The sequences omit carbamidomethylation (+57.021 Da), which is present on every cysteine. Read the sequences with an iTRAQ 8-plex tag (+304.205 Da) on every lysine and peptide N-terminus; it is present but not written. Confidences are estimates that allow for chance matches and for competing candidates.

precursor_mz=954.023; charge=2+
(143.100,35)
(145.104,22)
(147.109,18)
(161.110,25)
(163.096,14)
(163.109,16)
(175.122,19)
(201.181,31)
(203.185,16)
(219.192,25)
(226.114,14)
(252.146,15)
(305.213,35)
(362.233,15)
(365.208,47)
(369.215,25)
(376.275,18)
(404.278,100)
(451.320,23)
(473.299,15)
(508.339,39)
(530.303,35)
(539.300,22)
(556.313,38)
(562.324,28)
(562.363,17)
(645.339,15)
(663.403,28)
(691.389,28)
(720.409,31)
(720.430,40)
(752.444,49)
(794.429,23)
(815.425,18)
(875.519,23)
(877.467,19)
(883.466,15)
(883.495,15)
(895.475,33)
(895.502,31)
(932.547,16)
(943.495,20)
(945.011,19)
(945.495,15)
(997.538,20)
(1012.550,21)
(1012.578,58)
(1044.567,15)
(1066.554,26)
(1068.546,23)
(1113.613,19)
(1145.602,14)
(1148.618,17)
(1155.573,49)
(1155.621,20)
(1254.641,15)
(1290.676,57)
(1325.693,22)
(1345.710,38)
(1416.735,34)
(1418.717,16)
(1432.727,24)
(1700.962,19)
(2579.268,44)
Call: VSATMTPYPVPQVGR, probability 0.99
Explained intensity: 32% | Backbone bonds with an ion: 9 of 14 | Protein: RRM domain-containing protein (Ahy_A04g017197, A0A445DA99) | Residues: 43-57 | Observed mass: 1906.031 Da | Order taken from the database: P7-Y8, P9-V10, P11-G14
Identified fragments: 175.122 y1; 556.313 y5; 752.444 y7; 1012.550 y9; 1113.613 y10; 1345.710 y12; 1416.735 y13; 404.278 b1; 663.403 b4; 794.429 b5; 895.475 b6; 1155.621 b8; 539.300 y5-NH3; 473.299 b2-H2O; 877.467 b6-H2O; 945.011 p-H2O++; 945.495 p-NH3++; 305.213 whole tag

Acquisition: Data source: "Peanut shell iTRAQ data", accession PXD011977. Organism: Arachis hypogaea. Proteolytic enzyme: trypsin. The peptides were measured on TripleTOF 5600.